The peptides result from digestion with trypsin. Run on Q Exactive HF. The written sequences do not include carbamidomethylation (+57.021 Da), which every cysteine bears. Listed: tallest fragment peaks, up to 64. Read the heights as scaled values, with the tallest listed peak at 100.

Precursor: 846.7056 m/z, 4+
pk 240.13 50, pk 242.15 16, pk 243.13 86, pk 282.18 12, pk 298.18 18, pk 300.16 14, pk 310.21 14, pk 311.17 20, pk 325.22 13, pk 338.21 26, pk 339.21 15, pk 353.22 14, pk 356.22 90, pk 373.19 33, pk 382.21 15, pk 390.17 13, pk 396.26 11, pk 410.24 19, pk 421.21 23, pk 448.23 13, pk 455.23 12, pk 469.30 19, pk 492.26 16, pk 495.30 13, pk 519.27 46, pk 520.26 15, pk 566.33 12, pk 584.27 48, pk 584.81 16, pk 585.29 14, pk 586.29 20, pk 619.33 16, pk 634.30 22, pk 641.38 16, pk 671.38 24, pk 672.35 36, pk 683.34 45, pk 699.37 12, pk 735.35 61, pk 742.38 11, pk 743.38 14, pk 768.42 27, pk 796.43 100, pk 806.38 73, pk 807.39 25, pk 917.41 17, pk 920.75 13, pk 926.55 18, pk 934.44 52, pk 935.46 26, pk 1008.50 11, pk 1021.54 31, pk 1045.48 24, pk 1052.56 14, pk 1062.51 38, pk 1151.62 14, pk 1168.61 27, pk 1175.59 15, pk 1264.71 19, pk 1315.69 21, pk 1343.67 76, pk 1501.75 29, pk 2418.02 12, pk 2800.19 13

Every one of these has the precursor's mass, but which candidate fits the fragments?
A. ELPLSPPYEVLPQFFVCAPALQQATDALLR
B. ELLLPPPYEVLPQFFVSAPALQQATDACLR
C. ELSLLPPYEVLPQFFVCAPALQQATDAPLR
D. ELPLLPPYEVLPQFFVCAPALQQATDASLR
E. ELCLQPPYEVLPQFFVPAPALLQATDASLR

B, that is, ELLLPPPYEVLPQFFVSAPALQQATDACLR. Matched b and y ions per candidate: 1 for A, 17 for B, 1 for C, 5 for D and 1 for E.

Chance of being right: 99%
Peaks accounted for:
240.13  internal APA
242.15  internal LQ
243.13  b2
282.18  internal PAL
310.21  internal VLP
338.21  b3-H2O
353.22  internal APAL
356.22  b3
373.19  internal PQF
390.17  internal PYE
410.24  internal PALQ
448.23  y3
455.23  internal PPPY
469.30  b4
519.27  y4
520.26  internal PQFF
584.27  internal PPPYE
586.29  internal PPYEV
619.33  internal PQFFV
634.30  y5
672.35  y12²⁺
683.34  internal PPPYEV
699.37  internal PPYEVL
735.35  y6
806.38  y7
917.41  y8-NH3
934.44  y8
1045.48  y9-NH3
1052.56  b9
1062.51  y9
1151.62  b10
1175.59  y10
1264.71  b11
1343.67  y12
1501.75  y14